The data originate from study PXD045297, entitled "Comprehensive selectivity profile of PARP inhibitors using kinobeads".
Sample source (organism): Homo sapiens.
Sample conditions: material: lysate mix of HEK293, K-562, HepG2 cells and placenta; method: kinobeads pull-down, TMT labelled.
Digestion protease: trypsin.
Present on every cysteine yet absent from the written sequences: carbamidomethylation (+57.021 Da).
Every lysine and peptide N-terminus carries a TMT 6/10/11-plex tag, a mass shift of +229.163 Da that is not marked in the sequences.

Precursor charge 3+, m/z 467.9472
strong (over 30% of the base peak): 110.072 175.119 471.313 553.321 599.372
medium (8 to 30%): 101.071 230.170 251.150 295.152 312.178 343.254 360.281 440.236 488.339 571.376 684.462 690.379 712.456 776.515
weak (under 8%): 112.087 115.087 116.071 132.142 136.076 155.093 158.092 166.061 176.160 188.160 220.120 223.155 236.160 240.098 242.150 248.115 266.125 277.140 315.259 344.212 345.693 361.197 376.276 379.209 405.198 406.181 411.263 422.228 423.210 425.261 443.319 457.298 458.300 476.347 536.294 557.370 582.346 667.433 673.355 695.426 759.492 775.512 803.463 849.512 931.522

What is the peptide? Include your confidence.
1. LQQLHLQHR (confidence 99%)

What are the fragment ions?
101.071,immonium Q
110.072,immonium H
112.087,immonium R-NH3
158.092,y1-NH3
175.119,y1
223.155,internal LH-CO
230.170,whole tag
242.150,internal QL
251.150,internal LH
266.125,internal QH
295.152,y2-NH3
312.178,y2
315.259,a1
343.254,b1
345.693,y5 2+
379.209,internal QLH
422.228,y3-H2O
423.210,y3-NH3
425.261,b5 2+
440.236,y3
443.319,a2
471.313,b2
536.294,y4-NH3
553.321,y4
571.376,a3
582.346,b3-NH3
599.372,b3
673.355,y5-NH3
684.462,a4
690.379,y5
695.426,b4-NH3
712.456,b4
803.463,y6
849.512,b5
931.522,y7

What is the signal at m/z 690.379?
Peak m/z 690.379 -> y5: the last 5 residues (HLQHR), charge 1+.

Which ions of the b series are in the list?
b1, b2, b3, b4 and b5.

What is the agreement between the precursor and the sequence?
The theoretical m/z is 467.9474, which gives an error of -0.4 ppm.